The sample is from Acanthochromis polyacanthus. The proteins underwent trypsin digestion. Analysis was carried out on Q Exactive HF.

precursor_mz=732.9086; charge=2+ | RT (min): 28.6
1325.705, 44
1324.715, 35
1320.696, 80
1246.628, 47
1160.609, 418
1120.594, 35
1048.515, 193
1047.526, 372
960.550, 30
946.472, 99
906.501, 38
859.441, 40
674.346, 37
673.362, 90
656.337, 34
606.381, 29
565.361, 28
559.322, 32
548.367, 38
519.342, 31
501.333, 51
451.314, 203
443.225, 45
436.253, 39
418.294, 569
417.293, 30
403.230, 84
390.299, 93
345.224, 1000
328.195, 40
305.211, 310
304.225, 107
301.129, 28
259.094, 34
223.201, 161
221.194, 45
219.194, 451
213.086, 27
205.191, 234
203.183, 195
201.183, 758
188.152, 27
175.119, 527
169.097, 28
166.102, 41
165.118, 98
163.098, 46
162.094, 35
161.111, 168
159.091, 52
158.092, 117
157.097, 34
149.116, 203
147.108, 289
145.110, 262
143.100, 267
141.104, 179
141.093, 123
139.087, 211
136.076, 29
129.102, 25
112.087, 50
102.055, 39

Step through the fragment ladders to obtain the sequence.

The precursor m/z of 732.9086 at charge 2+ translates to a neutral mass of 1463.803 Da.

The y series goes from the C-terminus, and its starting value is water plus a proton (19.018):
y1 175.119: +156.101 = R
y3 345.224: +170.105 = a gap that could be A + V, or G + L/I
y5 559.322: +214.098 = a gap that could be D + V
y6 673.362: +114.040 = N
y7 859.441: +186.079 = W
y8 946.472: +87.031 = S
y9 1047.526: +101.054 = T
How far from the last y ion to MH+? 417.28 = L/I with the terminal +304.21

b series, N-terminal end first, starting from the mass of a proton (1.007):
b1 418.294: +417.287 = L/I with the terminal +304.21
b2 519.342: +101.048 = T
b3 606.381: +87.039 = S
b5 906.501: +300.120 = a gap that could be H + Y, or N + W
b7 1120.594: +214.093 = a gap that could be D + V
Taking water and the last b ion from MH+ leaves 326.21 = a gap, left open

These singly charged ions give only part of the sequence: [iTRAQ8plex]-LTSWN<gap 214.093><gap 170.105>R. I and L are not distinguished.

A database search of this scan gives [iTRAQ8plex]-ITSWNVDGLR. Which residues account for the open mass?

- VD: calculated 214.095, observed 214.093
- GL: calculated 170.106, observed 170.105
Peptide mass: 1463.804 Da (calculated).

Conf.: 0.99
Matched peaks: y1 (175.119); y3 (345.224); y5 (559.322); y6 (673.362); y7 (859.441); y8 (946.472); y9 (1047.526); b1 (418.294); b2 (519.342); b3 (606.381); b5 (906.501); b7 (1120.594); y1-NH3 (158.092); y3-NH3 (328.195); y4-NH3 (443.225); y6-NH3 (656.337); b2-H2O (501.333); a1 (390.299); internal WN (301.129); R-NH3 immonium (112.087); W immonium (159.091); tag ion (305.211)